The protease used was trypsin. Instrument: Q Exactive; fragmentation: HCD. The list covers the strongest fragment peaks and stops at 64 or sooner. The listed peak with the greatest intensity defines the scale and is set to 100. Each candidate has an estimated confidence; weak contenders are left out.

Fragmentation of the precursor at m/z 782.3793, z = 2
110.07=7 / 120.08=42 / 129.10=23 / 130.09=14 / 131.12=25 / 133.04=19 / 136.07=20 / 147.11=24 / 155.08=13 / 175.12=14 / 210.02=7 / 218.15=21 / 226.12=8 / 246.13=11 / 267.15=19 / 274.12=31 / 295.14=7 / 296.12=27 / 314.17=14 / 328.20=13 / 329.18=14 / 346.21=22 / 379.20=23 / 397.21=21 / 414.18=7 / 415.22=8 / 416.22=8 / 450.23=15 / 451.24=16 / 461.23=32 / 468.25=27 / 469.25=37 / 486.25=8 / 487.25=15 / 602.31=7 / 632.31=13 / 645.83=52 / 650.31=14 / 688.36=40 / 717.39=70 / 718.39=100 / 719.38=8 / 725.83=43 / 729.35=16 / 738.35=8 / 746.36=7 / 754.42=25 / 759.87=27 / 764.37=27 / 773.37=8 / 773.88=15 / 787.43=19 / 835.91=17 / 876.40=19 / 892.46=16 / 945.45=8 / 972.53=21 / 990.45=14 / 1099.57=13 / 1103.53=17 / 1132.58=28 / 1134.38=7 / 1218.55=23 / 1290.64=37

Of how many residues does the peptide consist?
It has 13 residues.

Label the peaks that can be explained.
  147.11 y1
  218.15 y2
  346.21 y3
  461.23 y4
  688.36 y6
  787.43 y7
  972.53 y8
  1132.58 y9
  602.31 y10++
  1290.64 y11
  645.83 y11++
  725.83 y12++
  274.12 b2
  876.40 b7
  990.45 b8
  1103.53 b9
  1218.55 b10
  129.10 y1-H2O
  130.09 y1-NH3
  328.20 y3-H2O
  329.18 y3-NH3
  414.18 b4-H2O
  246.13 a2
  133.04 immonium C(cam)

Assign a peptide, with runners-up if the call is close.
  LC[Carbamidomethyl]SAC[Carbamidomethyl]K[Carbamidomethyl]VNIDQAK (highly likely)

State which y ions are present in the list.
y1, y2, y3, y4, y6, y7, y8, y9, y10, y11 and y12.

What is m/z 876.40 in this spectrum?
m/z 876.40 is identified as b7, representing the first 7 residues (LCSACKV), charge 1+.

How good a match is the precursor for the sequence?
The theoretical value, m/z 782.3845, yields a relative error of -6.7 ppm.

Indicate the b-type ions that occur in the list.
b2, b7, b8, b9 and b10.